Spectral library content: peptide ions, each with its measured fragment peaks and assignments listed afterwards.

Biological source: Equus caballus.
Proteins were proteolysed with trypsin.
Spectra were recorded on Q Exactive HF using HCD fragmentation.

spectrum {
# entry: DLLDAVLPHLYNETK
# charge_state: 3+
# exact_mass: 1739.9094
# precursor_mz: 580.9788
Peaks
201.124 -- 100 [a2+]
1001.509 -- 59 [y8+]
229.119 -- 44 [b2+]
286.141 -- 27 [int(DAV)]
501.258 -- 26 [y8++]
300.157 -- 19 [int(LDA)]
120.082 -- 13
452.732 -- 11 [y7++]
767.396 -- 11 [y6+]
399.226 -- 10 [int(LDAV)]
187.072 -- 10 [int(DA)]
143.119 -- 10 [int(AV-CO)]
1114.596 -- 9 [y9+]
654.312 -- 9 [y5+]
248.161 -- 9 [y2+]
171.114 -- 8 [int(AV)]
235.121 -- 8 [int(PH)]
183.114 -- 8
904.455 -- 8 [y7+]
557.800 -- 8 [y9++]
147.113 -- 7 [y1+]
371.231 -- 7
136.076 -- 7 [imm(Y)]
700.366 -- 7 [y12++]
754.354 -- 6 [int(PHLYNE)]
129.103 -- 5 [y1-H2O+]
199.181 -- 5 [int(LL-CO)]
642.855 -- 5 [y11++]
141.103 -- 4
933.488 -- 4
342.204 -- 4 [b3+]
756.909 -- 3 [y13++]
983.499 -- 3 [y8-H2O+]
130.087 -- 3 [y1-NH3+]
258.146 -- 3
156.103 -- 3
491.250 -- 3 [y4+]
185.166 -- 3 [int(VL-CO)]
855.400 -- 3
540.723 -- 3
159.077 -- 2 [int(DA-CO)]
348.203 -- 2 [int(LPH)]
625.309 -- 2 [int(PHLYN)]
215.140 -- 2
175.121 -- 2
353.221 -- 2
932.484 -- 2
504.322 -- 2
1152.568 -- 2
632.386 -- 2
607.334 -- 2 [y10++]
241.119 -- 2
837.393 -- 2
173.129 -- 2
891.521 -- 2
227.177 -- 2 [int(LL)]
213.162 -- 2 [int(VL)]
657.298 -- 2
166.062 -- 2
1213.654 -- 2 [y10+]
890.516 -- 2
284.198 -- 2 [int(AVL)]
159.093 -- 2
184.098 -- 2
}
Probability correct: 99%

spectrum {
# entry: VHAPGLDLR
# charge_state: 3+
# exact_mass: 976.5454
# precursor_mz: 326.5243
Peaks
86.097 -- 100 [imm(L/I)]
288.204 -- 48 [y2+]
403.232 -- 36 [y3+]
308.173 -- 29 [b3+]
98.985 -- 29
237.135 -- 28 [b2+]
462.248 -- 27 [b5+]
175.120 -- 20 [y1+]
70.066 -- 19 [imm(P)]
110.072 -- 18 [imm(H)]
174.993 -- 14
201.124 -- 8 [int(LD-CO)]
515.332 -- 7
220.109 -- 6
88.040 -- 6 [imm(D)]
72.082 -- 5 [imm(V)]
223.156 -- 5
402.247 -- 5
166.062 -- 5
334.152 -- 4
253.093 -- 4
158.093 -- 4 [y1-NH3+]
189.119 -- 4
352.163 -- 4
209.105 -- 3 [int(HA)]
271.177 -- 3 [y2-NH3+]
363.178 -- 3 [int(HAPG)]
516.317 -- 3 [y4+]
129.103 -- 3
320.173 -- 3
344.000 -- 3
84.082 -- 3
385.220 -- 3 [y3-H2O+]
172.109 -- 3
251.001 -- 2
434.252 -- 2 [a5+]
376.235 -- 2
229.119 -- 2 [int(LD)]
184.600 -- 2
413.215 -- 2
274.171 -- 2
344.976 -- 2
226.119 -- 2 [int(APG)]
147.114 -- 2
386.205 -- 2 [y3-NH3+]
209.141 -- 2 [a2+]
573.336 -- 2 [y5+]
251.152 -- 2
69.071 -- 2
156.114 -- 2
195.119 -- 2
86.103 -- 2
115.087 -- 2
265.659 -- 2
84.045 -- 2
120.081 -- 1
101.071 -- 1
112.088 -- 1 [imm(R-NH3)]
298.678 -- 1
444.235 -- 1 [b5-H2O+]
116.071 -- 1
143.118 -- 1
72.045 -- 1
181.109 -- 1 [int(HA-CO)]
}
Probability correct: 99%

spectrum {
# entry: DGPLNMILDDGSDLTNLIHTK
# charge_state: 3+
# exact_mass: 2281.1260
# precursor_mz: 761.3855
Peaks
385.221 -- 100 [y3+]
270.110 -- 95 [b3+]
826.481 -- 92 [y7+]
1428.701 -- 75 [y13+]
480.213 -- 66 [b5-NH3+]
1541.791 -- 56 [y14+]
725.436 -- 54 [y6+]
359.176 -- 53 [int(LNM)]
1198.648 -- 47 [y11+]
246.092 -- 46 [int(NM)]
771.396 -- 44 [y14++]
498.307 -- 44 [y4+]
248.162 -- 43 [y2+]
939.568 -- 42 [y8+]
1054.594 -- 41 [y9+]
1313.676 -- 39 [y12+]
183.150 -- 39 [int(PL-CO)]
452.216 -- 38
355.200 -- 36 [a4+]
217.138 -- 35 [int(MI-CO)]
827.939 -- 33 [y15++]
325.188 -- 32 [int(PLN)]
199.182 -- 30 [int(IL-CO)]
628.277 -- 29 [b6+]
611.253 -- 28 [b6-NH3+]
252.099 -- 28 [b3-H2O+]
367.210 -- 27 [y3-H2O+]
245.133 -- 27 [int(MI)]
611.390 -- 26 [y5+]
714.856 -- 23 [y13++]
218.097 -- 23 [int(NM-CO)]
1141.627 -- 21 [y10+]
224.104 -- 18
950.496 -- 18
337.188 -- 17
497.237 -- 17 [b5+]
201.125 -- 17 [int(LD-CO)]
657.343 -- 16 [y12++]
383.197 -- 16 [b4+]
741.362 -- 16 [b7+]
1410.694 -- 16 [y13-H2O+]
229.119 -- 16 [int(LD)]
227.176 -- 16 [int(IL)]
603.229 -- 16
239.115 -- 16 [int(HT)]
893.459 -- 15 [y16++]
211.145 -- 15 [int(PL)]
724.333 -- 15 [b7-NH3+]
456.230 -- 14 [int(PLNM)]
837.429 -- 14 [b8-NH3+]
950.981 -- 14
268.166 -- 13 [int(GPL)]
170.093 -- 13
175.120 -- 13
569.316 -- 13 [int(PLNMI)]
808.471 -- 13 [y7-H2O+]
344.146 -- 12 [int(LDD)]
854.430 -- 12
375.115 -- 12 [int(DDGS)]
772.411 -- 11
365.182 -- 11 [b4-H2O+]
462.199 -- 11
1523.775 -- 11 [y14-H2O+]
1044.488 -- 11
}
Probability correct: 99%